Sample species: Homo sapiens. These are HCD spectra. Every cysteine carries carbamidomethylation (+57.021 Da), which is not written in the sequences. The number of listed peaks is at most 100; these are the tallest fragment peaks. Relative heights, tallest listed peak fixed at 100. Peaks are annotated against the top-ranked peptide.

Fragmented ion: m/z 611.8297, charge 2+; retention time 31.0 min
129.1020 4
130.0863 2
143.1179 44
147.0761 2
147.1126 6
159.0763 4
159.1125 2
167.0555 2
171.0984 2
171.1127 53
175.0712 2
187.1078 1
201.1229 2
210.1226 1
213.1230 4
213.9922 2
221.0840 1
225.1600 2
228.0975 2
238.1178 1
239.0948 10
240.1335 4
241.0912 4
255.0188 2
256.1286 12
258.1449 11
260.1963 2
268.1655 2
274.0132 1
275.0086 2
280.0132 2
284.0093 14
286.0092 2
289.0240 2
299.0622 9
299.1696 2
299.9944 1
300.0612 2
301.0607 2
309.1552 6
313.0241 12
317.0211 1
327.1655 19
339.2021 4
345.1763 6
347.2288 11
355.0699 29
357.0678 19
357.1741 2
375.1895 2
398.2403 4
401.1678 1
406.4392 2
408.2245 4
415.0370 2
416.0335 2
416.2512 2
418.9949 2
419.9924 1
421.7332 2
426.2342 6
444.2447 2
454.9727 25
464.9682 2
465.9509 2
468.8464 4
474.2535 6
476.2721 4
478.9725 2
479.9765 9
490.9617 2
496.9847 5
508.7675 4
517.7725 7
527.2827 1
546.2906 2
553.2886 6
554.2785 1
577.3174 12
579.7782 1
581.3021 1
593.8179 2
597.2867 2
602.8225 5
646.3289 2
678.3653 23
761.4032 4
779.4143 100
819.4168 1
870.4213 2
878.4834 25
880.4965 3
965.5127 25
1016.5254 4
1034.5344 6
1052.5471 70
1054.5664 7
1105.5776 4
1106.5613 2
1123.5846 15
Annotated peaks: 147.11 = y_1 +K; 260.20 = y_2 +I; 347.23 = y_3 +S; 476.27 = y_4 +E; 577.32 = y_5 +T; 678.37 = y_6 +T; 779.41 = y_7 +T; 878.48 = y_8 +V; 965.51 = y_9 +S; 1052.55 = y_10 +S; 1123.58 = y_11 +A; 171.11 = b_2 +VA; 258.14 = b_3 +S; 345.18 = b_4 +S; 444.24 = b_5 +V; 129.10 = y_1-H2O; 130.09 = y_1-NH3; 761.40 = y_7-H2O; 474.25 = y_9-H2O^2; 1034.53 = y_10-H2O; 517.77 = y_10-H2O^2; 1105.58 = y_11-H2O; 1106.56 = y_11-NH3; 553.29 = y_11-H2O^2; 240.13 = b_3-H2O; 327.17 = b_4-H2O; 426.23 = b_5-H2O; 527.28 = b_6-H2O; 143.12 = a_2; 416.25 = a_5; 602.82 = prec-H2O^2; 147.08 = int SS-CO; 159.08 = int AS; 159.11 = int SV-CO; 175.07 = int SS; 187.11 = int SV; 201.12 = int VT; 375.19 = int SSVT
Peptide: VASSVTTTESIK [very high]
Modifications: none; Theoretical neutral mass: 1221.6452 Da; Mass error: -0.3 ppm; Explained intensity: 66%; Bond coverage: 11 of 11; Precursor neutral mass: 1221.645 Da; Order not shown by the fragments: none